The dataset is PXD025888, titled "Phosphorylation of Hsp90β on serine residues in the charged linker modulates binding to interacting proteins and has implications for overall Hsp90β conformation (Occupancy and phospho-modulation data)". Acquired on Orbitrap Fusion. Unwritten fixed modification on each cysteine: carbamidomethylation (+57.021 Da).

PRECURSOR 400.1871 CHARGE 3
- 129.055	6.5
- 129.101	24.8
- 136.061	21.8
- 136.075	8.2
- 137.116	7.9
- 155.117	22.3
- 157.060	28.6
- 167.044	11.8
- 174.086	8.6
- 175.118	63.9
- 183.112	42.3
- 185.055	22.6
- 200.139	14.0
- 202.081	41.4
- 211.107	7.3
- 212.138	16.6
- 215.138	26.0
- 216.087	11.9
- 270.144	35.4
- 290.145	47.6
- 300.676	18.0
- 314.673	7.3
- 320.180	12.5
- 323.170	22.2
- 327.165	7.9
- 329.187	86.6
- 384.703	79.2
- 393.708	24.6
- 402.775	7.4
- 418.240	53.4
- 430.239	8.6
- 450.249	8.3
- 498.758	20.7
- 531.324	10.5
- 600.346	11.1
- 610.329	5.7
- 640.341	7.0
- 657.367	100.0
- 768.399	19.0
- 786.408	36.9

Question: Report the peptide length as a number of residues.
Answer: It contains 10 residues.

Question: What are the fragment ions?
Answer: 657.367 [y6-H3PO4], 329.187 [y6-H3PO4++], 175.118 [y1], 418.240 [y3], 290.145 [y2], 202.081 [b2], 786.408 [y7-H3PO4], 393.708 [y7-H3PO4++], 185.055 [b2-NH3], 300.676 [y5-H3PO4++], 600.346 [y5-H3PO4], 531.324 [y4], 174.086 [a2], 450.249 [y8-H3PO4++]

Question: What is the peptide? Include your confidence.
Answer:
#1 SNLEGS[Phospho]LKDR (confidence 99%)

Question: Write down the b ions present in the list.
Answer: b2.

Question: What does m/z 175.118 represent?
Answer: Peak m/z 175.118 -> y1: the last residue (R), charge 1+.

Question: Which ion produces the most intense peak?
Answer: The m/z 657.367 peak is y6-H3PO4, meaning the last 6 residues (GSLKDR), charge 1+ after loss of phosphoric acid.